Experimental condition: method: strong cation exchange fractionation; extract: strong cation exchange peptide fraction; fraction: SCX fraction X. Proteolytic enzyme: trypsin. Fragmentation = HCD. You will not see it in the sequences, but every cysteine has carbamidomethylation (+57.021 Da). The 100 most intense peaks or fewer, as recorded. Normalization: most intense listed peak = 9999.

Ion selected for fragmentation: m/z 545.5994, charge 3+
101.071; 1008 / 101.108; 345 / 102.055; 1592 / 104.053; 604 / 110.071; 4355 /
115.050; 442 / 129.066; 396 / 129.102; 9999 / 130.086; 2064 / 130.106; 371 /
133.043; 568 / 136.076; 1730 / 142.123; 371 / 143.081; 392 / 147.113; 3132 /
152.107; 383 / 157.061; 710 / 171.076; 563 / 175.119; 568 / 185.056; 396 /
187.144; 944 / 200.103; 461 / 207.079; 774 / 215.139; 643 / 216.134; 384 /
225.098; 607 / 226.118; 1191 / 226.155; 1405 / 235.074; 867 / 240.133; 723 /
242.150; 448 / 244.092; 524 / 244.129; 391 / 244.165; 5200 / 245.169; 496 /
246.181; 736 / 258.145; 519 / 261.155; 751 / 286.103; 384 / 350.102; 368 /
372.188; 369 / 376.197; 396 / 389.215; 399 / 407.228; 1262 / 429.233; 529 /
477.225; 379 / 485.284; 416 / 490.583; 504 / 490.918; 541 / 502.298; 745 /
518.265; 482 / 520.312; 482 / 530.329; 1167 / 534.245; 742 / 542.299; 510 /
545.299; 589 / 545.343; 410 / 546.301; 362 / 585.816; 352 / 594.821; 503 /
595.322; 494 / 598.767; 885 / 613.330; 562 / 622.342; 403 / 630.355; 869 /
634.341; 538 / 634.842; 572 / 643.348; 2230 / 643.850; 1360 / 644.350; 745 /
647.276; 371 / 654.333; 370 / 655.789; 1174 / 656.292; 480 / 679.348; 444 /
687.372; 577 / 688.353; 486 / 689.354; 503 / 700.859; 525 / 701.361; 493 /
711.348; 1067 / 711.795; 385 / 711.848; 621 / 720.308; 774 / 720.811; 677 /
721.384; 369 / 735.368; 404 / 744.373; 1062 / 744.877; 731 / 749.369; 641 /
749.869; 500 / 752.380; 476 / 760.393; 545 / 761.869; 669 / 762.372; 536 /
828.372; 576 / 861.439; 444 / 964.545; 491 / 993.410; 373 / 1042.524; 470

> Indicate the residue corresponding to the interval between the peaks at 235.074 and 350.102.
gap=115.028; residue=aspartate (D); residue mass=115.027

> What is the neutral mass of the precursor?
Mass (neutral) 1633.776 Da, computed as (m/z − 1.00728) × 3.

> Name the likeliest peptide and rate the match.
M(ox)SDPSHTTNKLYPK
Chance of being right: 0.99

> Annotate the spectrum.
imm(K) (101.108); imm(M) (104.053); imm(H) (110.071); y1-H2O (129.102); y1-NH3 (130.086); y1-H2O 13C (130.106); imm(Y) (136.076); y1 (147.113); b2-CH4SO (171.076); a2 (207.079); y2-H2O (226.155); b2 (235.074); y2 (244.165); y2 13C (245.169); b3-CH4SO (286.103); b3 (350.102); y3-H2O (389.215); y3 (407.228); y11^3 (429.233); y4-H2O (502.298); y4 (520.312); y9-H2O^2 (542.299); y10-H2O^2 (585.816); y10^2 (594.821); y10^2 13C (595.322); y11-H2O^2 (634.341); y11-H2O^2 13C (634.842); y11^2 (643.348); y11^2 13C (643.850); y11^2 13C2 (644.350); y12^2 (700.859); y12^2 13C (701.361); y13-H2O^2 (735.368); y13^2 (744.373); y13^2 13C (744.877); y8 (964.545)